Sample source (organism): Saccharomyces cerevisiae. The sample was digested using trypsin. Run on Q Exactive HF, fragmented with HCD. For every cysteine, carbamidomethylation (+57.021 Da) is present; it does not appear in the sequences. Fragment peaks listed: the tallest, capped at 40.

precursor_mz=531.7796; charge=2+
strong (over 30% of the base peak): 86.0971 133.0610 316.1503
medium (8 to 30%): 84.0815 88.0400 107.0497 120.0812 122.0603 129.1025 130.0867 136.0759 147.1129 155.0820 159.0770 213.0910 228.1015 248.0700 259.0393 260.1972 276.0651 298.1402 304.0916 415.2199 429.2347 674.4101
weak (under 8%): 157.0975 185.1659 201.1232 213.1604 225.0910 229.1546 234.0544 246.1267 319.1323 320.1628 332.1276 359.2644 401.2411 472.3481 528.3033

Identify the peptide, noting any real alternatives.
* DCISDLVLK | 99%

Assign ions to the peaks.
86.0971 -> imm(L/I), 316.1503 -> int ISD, 276.0651 -> b2, 260.1972 -> y2, 129.1025 -> y1-H2O, 147.1129 -> y1, 415.2199 -> int SDLV, 88.0400 -> a1, 84.0815 -> imm(K-NH3), 130.0867 -> y1-NH3, 248.0700 -> a2, 674.4101 -> y6, 429.2347 -> int ISDL, 298.1402 -> int ISD-H2O, 359.2644 -> y3, 472.3481 -> y4

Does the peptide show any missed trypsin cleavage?
Missed sites: 0.

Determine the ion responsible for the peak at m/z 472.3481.
The peak at m/z 472.3481 is the ion y4, which here means the last 4 residues (LVLK), charge 1+.

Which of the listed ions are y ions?
y1, y2, y3, y4 and y6.